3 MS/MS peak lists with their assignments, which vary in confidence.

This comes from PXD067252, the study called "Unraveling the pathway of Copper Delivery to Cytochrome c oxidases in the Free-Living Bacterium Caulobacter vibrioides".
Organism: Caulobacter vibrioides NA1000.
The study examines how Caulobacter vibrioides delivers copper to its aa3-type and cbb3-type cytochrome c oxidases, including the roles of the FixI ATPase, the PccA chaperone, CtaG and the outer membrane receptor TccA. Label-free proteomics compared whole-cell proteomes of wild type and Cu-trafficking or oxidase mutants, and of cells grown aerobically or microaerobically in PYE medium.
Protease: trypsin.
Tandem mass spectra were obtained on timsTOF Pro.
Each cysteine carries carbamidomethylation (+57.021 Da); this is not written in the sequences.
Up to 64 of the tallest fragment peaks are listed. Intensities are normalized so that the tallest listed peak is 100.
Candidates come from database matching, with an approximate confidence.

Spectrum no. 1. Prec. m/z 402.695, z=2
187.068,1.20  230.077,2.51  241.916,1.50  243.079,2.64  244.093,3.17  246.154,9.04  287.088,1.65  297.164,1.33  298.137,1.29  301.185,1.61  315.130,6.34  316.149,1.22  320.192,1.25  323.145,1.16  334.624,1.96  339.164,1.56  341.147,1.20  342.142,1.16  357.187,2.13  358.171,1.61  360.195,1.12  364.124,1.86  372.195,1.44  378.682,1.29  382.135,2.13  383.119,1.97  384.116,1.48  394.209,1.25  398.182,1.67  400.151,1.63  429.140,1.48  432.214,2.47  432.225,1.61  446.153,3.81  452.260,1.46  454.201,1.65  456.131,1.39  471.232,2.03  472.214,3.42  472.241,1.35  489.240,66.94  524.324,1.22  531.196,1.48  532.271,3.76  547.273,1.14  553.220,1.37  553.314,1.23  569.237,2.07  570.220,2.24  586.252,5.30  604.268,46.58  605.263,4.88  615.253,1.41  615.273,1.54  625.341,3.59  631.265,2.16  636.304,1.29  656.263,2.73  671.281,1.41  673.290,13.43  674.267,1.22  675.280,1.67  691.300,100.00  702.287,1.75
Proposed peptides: {"LSN[Deamidated]GGEAR": "99%"}
Annotation: internal-N[Deamidated]GG at 230.077, internal-GGE at 244.093, y_2 at 246.154, b_3-H2O at 298.137, internal-GGEA at 315.130, b_3 at 316.149, y_3-H2O at 357.187, y_3-NH3 at 358.171, y_5-H2O at 471.232, y_5-NH3 at 472.214, y_5 at 489.240, y_6-H2O at 586.252, y_6 at 604.268, y_7-H2O at 673.290, y_7-NH3 at 674.267, y_7 at 691.300

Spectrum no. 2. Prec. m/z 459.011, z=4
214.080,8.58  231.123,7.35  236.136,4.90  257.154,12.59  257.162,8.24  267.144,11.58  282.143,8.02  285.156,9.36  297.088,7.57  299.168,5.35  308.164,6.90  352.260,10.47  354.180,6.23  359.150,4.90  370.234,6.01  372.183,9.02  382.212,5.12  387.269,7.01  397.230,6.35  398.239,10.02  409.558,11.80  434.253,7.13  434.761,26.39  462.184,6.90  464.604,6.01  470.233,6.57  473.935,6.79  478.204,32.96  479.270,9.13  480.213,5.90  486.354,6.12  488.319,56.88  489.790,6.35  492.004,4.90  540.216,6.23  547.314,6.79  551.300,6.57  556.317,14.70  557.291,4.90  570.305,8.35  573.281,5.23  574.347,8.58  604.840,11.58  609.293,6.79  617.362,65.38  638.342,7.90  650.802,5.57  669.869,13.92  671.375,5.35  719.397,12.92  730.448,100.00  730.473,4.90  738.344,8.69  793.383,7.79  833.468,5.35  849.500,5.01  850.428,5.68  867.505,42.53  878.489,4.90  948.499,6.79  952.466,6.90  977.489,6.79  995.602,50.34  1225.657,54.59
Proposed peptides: {"LQGVPIN[Deamidated]DKHIETIVR": "75%"}
Annotation: y_2-NH3 at 257.162, b_3-NH3 at 282.143, internal-QGV at 285.156, b_3 at 299.168, y_3 at 387.269, b_4 at 398.239, y_7^2 at 434.253, y_12^3 at 479.270, y_4 at 488.319, y_8-NH3^2 at 489.790, y_9-NH3^2 at 547.314, y_5 at 617.362, y_11^2 at 669.869, y_6 at 730.448, y_7-H2O at 849.500, y_7 at 867.505, b_9-H2O at 948.499, y_8 at 995.602, y_10 at 1225.657

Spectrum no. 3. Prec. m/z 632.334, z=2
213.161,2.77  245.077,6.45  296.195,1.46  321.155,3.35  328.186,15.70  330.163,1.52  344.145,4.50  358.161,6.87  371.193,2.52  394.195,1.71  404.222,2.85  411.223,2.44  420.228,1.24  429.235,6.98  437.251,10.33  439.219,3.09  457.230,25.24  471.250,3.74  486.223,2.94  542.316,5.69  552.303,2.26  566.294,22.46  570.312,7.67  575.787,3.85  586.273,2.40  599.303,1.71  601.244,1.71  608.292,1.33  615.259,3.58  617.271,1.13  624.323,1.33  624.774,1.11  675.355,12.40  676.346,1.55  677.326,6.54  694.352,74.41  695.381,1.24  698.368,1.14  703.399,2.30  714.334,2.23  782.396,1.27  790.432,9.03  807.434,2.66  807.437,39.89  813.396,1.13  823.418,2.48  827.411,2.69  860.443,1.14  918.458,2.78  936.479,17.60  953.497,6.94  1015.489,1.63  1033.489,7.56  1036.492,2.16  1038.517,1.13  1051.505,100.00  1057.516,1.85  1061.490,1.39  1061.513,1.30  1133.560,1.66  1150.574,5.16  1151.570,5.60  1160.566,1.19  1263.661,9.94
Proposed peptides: {"LVDEIQEVYR": "99%"}
Annotation: b_2 at 213.161, internal-DE at 245.077, y_2-NH3 at 321.155, b_3 at 328.186, internal-VDE at 344.145, internal-DEI at 358.161, internal-EIQ at 371.193, y_6^2 at 404.222, y_3-NH3 at 420.228, a_4 at 429.235, y_3 at 437.251, b_4-H2O at 439.219, b_4 at 457.230, a_5 at 542.316, b_5-H2O at 552.303, y_4 at 566.294, b_5 at 570.312, y_9^2 at 575.787, y_5-H2O at 676.346, y_5-NH3 at 677.326, y_5 at 694.352, b_6 at 698.368, y_6 at 807.437, b_7 at 827.411, y_7-H2O at 918.458, y_7 at 936.479, y_8-H2O at 1033.489, y_8 at 1051.505, y_9 at 1150.574, y_9 iso1 at 1151.570, p at 1263.661